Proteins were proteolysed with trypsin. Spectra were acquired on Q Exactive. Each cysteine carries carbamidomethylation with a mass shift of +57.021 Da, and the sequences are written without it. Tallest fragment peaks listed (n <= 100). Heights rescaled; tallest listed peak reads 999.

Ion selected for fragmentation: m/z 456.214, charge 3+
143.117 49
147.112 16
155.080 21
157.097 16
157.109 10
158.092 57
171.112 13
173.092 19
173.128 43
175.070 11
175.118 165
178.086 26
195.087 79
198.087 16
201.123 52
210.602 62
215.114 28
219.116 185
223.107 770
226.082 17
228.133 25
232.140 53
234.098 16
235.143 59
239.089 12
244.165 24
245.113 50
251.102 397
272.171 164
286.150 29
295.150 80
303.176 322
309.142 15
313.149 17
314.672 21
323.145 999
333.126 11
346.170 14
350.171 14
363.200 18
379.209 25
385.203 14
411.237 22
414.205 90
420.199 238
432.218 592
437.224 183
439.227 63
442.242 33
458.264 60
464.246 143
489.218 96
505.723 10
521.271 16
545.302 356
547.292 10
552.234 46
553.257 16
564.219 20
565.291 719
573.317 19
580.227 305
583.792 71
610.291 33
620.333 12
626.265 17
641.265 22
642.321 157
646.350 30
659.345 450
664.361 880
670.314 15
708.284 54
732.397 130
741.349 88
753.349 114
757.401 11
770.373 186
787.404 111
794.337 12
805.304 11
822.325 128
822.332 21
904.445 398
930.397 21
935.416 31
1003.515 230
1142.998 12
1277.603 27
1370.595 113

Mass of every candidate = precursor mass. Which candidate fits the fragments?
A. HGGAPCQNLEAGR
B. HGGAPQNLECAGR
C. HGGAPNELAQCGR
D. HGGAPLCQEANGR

A, HGGAPCQNLEAGR. b and y ions matched: 15 for A, 8 for B, 6 for C and 6 for D.

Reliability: high, 99%
Explained peaks: 323.15 b4, 432.22 y4, 659.35 y6, 545.30 y5, 303.18 y3, 580.23 b6, 420.20 b5, 770.37 y7-NH3, 175.12 y1, 642.32 y6-NH3, 787.40 y7, 414.21 y4-H2O, 295.15 a4, 195.09 b2, 210.60 b5(2+), 158.09 y1-NH3, 708.28 b7, 232.14 y2, 552.23 a6, 935.42 b9, 286.15 y3-NH3, 215.11 y2-NH3, 228.13 int(NL), 822.33 b8, 234.10 b3-H2O, 385.20 y7-H2O(2+), 794.34 a8, 805.30 b8-NH3, 157.11 y1-H2O